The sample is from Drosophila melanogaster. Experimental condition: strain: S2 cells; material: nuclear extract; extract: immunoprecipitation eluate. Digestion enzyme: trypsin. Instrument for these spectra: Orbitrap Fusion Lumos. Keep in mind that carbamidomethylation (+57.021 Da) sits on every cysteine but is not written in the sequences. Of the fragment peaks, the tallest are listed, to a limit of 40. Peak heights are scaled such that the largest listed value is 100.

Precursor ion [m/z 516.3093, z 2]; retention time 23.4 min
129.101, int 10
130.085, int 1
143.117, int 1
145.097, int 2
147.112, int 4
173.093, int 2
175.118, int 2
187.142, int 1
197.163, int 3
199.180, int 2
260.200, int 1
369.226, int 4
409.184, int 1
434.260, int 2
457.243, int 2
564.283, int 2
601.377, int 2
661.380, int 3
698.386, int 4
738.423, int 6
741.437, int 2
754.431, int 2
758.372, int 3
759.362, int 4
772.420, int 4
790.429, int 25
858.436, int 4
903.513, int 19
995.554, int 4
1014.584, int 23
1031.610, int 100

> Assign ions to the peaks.
147.112 y1+, 260.200 y2+, 434.260 y4+, 661.380 y6+, 790.429 y7+, 903.513 y8+, 772.420 b7+, 129.101 y1-H2O+, 130.085 y1-NH3+, 1031.610 parent+

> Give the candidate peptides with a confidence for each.
KIENLSSLK
Conf.: near certain, 99%